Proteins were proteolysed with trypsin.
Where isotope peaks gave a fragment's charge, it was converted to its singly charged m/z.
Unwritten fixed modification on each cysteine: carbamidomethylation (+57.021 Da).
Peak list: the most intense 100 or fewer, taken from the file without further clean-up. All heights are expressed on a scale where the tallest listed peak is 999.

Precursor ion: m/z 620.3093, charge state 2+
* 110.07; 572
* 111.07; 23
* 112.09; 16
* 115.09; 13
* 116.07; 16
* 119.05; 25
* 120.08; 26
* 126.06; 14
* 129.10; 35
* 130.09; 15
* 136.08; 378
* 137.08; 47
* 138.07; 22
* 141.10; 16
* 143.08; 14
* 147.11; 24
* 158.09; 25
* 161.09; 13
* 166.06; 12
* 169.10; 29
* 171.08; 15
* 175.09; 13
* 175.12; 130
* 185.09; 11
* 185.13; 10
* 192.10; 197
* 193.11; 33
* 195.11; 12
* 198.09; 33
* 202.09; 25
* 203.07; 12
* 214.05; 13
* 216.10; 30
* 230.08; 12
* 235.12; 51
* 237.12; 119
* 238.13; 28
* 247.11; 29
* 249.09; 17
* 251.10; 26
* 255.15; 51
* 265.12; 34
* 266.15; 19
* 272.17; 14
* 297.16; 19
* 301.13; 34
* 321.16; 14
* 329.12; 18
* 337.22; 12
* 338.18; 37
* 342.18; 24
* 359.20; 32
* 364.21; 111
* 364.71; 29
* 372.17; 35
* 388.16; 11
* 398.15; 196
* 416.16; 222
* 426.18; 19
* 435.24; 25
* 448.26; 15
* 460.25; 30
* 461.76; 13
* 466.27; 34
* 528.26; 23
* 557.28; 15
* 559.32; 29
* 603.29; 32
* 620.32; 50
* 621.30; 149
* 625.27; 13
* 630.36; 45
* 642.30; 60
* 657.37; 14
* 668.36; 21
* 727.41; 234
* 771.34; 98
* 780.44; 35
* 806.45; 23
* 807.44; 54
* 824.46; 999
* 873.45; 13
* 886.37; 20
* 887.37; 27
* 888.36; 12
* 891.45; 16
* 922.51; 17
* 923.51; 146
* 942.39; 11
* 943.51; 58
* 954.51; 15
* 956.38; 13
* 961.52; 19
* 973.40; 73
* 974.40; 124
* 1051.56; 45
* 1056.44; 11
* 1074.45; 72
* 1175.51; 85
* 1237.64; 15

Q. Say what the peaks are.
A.
mz,ion
175.12,y1
359.20,y3
460.25,y4
559.32,y5
630.36,y6
727.41,y7
364.21,y7²⁺
824.46,y8
961.52,y9
416.16,b3
158.09,y1-NH3
342.18,y3-NH3
806.45,y8-H2O
807.44,y8-NH3
943.51,y9-H2O
398.15,b3-H2O
251.10,a2
388.16,a3
141.10,PA-CO internal
169.10,PA internal
185.09,PS internal
195.11,PP internal
235.12,HP internal
266.15,PPA internal
301.13,YH internal
466.27,PPAVT internal
110.07,immonium H
112.09,immonium R-NH3
136.08,immonium Y
111.07,immonium H 13C
137.08,immonium Y 13C
364.71,y7²⁺ 13C

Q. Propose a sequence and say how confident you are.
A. DYHPPAVTPSR
Probability: 98%
Could also be: none in contention